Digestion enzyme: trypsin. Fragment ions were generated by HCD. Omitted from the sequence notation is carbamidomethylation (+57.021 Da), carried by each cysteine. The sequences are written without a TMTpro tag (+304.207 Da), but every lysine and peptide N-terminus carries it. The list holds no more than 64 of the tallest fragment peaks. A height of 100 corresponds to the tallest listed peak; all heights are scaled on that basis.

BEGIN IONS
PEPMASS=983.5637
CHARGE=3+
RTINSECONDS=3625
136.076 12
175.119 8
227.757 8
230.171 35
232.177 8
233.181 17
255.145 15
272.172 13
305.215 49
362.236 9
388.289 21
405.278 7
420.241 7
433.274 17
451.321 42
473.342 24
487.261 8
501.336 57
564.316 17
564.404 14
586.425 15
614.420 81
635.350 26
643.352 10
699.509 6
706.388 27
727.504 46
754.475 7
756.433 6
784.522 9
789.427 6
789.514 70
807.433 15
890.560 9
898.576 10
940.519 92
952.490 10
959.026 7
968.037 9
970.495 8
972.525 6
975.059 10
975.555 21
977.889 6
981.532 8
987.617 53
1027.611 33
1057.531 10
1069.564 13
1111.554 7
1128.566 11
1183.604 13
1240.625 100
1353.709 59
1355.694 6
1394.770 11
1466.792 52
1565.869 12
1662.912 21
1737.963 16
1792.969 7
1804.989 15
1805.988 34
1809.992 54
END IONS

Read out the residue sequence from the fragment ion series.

The precursor is at m/z 983.5637, its charge is 3+, and its neutral mass is 2947.669 Da.

From the C-terminus, the y series, with water plus one proton (19.018) as its origin:
y1 451.321: +432.303 = K(+304.21)
y2 564.404: +113.083 = L/I
y4 789.514: +225.110 = a gap that fits P + Q (order open)
y5 890.560: +101.046 = T
y6 987.617: +97.057 = P
Gap between the last y ion and the whole peptide (MH+): 1961.06 = a gap of unknown composition

Reading from the N-terminal end, the b series starts at a proton (1.007):
b1 362.236: +361.229 = G with the terminal +304.21
b2 433.274: +71.038 = A
b3 564.316: +131.042 = M
b4 635.350: +71.034 = A
b5 706.388: +71.038 = A
b6 807.433: +101.045 = T
b7 970.495: +163.062 = Y
b8 1057.531: +87.036 = S
b9 1128.566: +71.035 = A
b11 1355.694: +227.128 = a gap that fits A + R, or L/I + N, or Q + V (order open)

Across the two ladders, b 1355.694 to the complement of y 987.617: 606.37 = a gap of unknown composition

Putting the steps together: GAMAATYSA(227.128 Da)(606.37 Da)PT(225.110 Da)LK. This is not a full sequence. I and L are not distinguished.

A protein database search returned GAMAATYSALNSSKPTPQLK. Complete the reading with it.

LN weighs 227.127, for the gap of 227.128.
SSK[+304.2071] weighs 606.366, for the gap of 606.37.
PQ weighs 225.111, for the gap of 225.110.
Calculated mass 2947.662 Da; observed 2947.669 Da.

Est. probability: 0.99
Interpreted peaks: 789.514 [y4], 987.617 [y6], 305.215 [intact tag], 451.321 [y1], 706.388 [b5], 635.350 [b4], 564.316 [b3], 433.274 [b2], 807.433 [b6], 564.404 [y2], 136.076 [immonium Y], 1128.566 [b9], 952.490 [b7-H2O], 1057.531 [b8], 890.560 [y5], 362.236 [b1], 981.532 [b14++], 970.495 [b7], 405.278 [a2], 789.427 [b6-H2O], 972.525 [b14-H2O++], 977.889 [precursor-NH3+++], 1355.694 [b11]